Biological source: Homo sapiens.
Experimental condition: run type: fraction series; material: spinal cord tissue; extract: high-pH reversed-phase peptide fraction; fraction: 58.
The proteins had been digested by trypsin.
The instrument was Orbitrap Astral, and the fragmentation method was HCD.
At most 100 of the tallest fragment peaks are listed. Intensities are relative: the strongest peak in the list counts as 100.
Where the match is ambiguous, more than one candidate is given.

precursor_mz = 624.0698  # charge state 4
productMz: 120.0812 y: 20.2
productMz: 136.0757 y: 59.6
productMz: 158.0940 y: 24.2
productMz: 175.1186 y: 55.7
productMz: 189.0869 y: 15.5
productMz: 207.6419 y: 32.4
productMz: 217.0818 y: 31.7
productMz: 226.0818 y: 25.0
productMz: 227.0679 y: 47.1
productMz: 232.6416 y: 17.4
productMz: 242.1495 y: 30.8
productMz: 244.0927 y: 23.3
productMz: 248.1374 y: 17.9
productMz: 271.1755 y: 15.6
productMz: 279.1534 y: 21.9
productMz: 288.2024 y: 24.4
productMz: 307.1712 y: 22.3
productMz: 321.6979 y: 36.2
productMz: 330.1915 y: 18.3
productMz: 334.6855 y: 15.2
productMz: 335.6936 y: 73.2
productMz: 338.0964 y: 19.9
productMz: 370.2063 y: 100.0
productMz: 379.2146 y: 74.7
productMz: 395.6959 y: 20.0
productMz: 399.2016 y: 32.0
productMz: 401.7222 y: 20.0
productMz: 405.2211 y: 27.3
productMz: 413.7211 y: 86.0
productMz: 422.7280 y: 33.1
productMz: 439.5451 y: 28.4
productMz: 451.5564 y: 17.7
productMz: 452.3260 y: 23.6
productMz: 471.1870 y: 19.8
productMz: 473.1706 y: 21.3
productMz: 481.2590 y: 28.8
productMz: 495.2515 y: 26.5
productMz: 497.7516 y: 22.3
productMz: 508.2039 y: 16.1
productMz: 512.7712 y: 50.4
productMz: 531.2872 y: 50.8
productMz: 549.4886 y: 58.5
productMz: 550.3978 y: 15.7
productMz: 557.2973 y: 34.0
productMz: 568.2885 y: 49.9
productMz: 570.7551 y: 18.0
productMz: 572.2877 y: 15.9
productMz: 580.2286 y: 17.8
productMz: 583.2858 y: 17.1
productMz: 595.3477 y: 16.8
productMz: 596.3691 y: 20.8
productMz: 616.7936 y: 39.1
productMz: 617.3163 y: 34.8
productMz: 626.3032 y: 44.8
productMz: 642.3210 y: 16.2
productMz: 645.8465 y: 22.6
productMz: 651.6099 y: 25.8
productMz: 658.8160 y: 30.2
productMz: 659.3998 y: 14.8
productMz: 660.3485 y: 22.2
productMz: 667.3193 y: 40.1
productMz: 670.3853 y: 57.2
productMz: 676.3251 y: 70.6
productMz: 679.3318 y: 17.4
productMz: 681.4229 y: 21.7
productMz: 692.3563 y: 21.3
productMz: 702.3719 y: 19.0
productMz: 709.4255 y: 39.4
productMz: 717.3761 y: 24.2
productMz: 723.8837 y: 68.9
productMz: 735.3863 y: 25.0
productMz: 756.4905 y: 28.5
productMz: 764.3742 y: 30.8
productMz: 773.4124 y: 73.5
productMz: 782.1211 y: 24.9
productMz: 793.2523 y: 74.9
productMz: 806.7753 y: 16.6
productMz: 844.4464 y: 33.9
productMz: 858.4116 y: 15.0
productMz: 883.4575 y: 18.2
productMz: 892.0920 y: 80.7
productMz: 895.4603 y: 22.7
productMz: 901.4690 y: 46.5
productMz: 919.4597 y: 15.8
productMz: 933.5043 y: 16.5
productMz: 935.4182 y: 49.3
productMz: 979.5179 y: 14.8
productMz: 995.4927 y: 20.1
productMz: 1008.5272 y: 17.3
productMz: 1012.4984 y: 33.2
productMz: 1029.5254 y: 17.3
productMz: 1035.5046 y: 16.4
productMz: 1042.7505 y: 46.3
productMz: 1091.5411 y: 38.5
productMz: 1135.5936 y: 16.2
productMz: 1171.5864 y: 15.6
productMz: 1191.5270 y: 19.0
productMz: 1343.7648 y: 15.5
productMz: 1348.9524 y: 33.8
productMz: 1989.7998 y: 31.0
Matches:
1. (+304.21)-HDLSSYQDTIQQLENELR: near certain
Modifications: a TMTpro tag on the N-terminus; Formula: C100[13C]7H170N28[15N]2O38; Precursor error: +1.3 ppm; Explained intensity: 38%; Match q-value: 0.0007; From protein: Neurofilament medium polypeptide (NEFM, P07197); Residues: 354-371; Taxon: Homo sapiens; Order taken from the database: H1-D2, Y6-Q7, D8-T9, L13-E14, N15-E16
Peak labels: 175.12 (y1 +R); 288.20 (y2 +L); 531.29 (y4 +NE); 773.41 (y6 +LE); 901.47 (y7 +Q); 1029.53 (y8 +Q); 557.30 (b2 +(+304.21)-HD); 279.15 (b2^2+); 670.39 (b3 +L); 335.69 (b3^2+); 379.21 (b4^2+ +S); 844.45 (b5 +S); 422.73 (b5^2+); 568.29 (b7^2+ +YQ); 676.33 (b9^2+ +DT); 158.09 (y1-NH3); 271.18 (y2-NH3); 642.32 (y5-H2O); 883.46 (y7-H2O); 1012.50 (y8-NH3); 370.21 (b4-H2O^2+); 413.72 (b5-H2O^2+); 495.25 (b6-H2O^2+); 616.79 (b8-H2O^2+); 667.32 (b9-H2O^2+); 508.20 (YQDT internal); 136.08 (immonium Y)